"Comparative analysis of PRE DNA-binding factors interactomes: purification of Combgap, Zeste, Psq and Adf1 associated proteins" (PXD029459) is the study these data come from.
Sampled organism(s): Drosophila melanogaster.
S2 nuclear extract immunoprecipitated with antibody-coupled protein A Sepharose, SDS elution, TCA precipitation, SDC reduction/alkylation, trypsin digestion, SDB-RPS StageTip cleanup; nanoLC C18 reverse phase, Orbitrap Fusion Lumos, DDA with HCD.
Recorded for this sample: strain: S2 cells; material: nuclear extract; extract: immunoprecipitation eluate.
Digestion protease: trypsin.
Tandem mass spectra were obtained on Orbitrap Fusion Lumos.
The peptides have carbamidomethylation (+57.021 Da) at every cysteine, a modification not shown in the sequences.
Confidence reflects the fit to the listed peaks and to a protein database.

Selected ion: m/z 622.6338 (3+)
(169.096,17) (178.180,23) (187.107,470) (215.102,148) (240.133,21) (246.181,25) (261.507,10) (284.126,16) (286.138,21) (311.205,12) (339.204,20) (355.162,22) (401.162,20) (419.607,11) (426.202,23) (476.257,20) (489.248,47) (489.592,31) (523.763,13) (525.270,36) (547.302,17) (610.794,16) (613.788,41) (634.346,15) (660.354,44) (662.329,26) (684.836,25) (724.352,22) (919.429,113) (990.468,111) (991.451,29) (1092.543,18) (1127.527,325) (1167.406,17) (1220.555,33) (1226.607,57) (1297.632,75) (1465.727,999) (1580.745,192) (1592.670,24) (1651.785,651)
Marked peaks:
m/z 169.096: internal PA
m/z 187.107: a2
m/z 215.102: b2
m/z 240.133: internal PAA
m/z 246.181: y2
m/z 286.138: b3
m/z 355.162: internal ADPA
m/z 401.162: b4
m/z 476.257: internal PAAVH
m/z 660.354: y6
m/z 684.836: y14^2
m/z 724.352: y15-H2O^2
m/z 919.429: y9
m/z 990.468: y10
m/z 1127.527: y11
m/z 1226.607: y12
m/z 1297.632: y13
m/z 1465.727: y15
m/z 1580.745: y16
m/z 1651.785: y17
Proposed sequence: DVADPAAVHASGN[Deamidated]GLDEVK
Confidence: 0.95
Next best: none close
Molecular formula: C78H124N22O31; Error: -0.4 ppm; Explained intensity: 88%; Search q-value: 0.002; Neutral mass: 1864.880 Da